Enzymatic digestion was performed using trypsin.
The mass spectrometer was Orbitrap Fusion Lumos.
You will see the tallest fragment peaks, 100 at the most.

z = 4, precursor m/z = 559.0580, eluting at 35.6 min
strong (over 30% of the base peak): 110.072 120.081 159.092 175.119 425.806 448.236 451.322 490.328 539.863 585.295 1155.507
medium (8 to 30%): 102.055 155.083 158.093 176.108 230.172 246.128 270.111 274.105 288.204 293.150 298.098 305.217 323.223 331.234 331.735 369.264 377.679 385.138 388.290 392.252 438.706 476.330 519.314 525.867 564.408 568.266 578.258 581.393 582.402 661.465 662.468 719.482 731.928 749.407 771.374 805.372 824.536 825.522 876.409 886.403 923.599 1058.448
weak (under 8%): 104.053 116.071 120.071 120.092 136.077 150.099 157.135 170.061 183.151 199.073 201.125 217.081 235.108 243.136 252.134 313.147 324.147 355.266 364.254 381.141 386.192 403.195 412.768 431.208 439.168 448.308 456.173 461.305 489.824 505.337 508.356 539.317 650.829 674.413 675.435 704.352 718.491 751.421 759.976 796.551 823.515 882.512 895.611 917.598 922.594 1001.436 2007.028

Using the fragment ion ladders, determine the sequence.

Since the precursor at m/z 559.0580 has charge 4+, its neutral mass is 2232.203 Da.

y ions, from the C-terminus, starting at water plus a proton (19.018):
y1 175.119: +156.101 = R
y2 288.204: +113.085 = L/I
y3 448.236: +160.032 = C(+57.02)
y4 585.295: +137.059 = H
y5 771.374: +186.079 = W
y6 886.403: +115.029 = D
y7 1001.436: +115.033 = D
y8 1058.448: +57.012 = G
y9 1155.507: +97.059 = P
Gap between the last y ion and the whole peptide (MH+): 1077.70 = a gap that this step does not resolve

So far the sequence reads (1077.70 Da)PGDDWHC[Carbamidomethyl]LR, with masses in place of the unread parts. L is written for L/I.

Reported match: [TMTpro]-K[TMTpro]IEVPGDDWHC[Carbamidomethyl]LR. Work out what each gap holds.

1077.70: [TMTpro]-K[TMTpro]IEV, 1077.704 by calculation
The whole peptide comes to 2232.197 Da, against 2232.203 measured.

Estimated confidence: 99%
Explained peaks: [(102.06, "E immonium"), (110.07, "H immonium"), (155.08, "internal PG"), (158.09, "y1-NH3"), (159.09, "W immonium"), (175.12, "y1"), (243.14, "internal IE"), (270.11, "internal PGD"), (288.20, "y2"), (293.15, "y4^2"), (298.10, "internal HC[Carbamidomethyl]"), (305.22, "whole tag"), (324.15, "internal WH"), (369.26, "b1^2"), (377.68, "y5-NH3^2"), (385.14, "internal PGDD"), (386.19, "y5^2"), (425.81, "b2^2"), (431.21, "y3-NH3"), (448.24, "y3"), (490.33, "b3^2"), (539.86, "b4^2"), (568.27, "y4-NH3"), (578.26, "y9^2"), (585.30, "y4"), (674.41, "b7^2"), (731.93, "b8^2"), (771.37, "y5"), (886.40, "y6"), (1001.44, "y7"), (1058.45, "y8"), (1155.51, "y9")]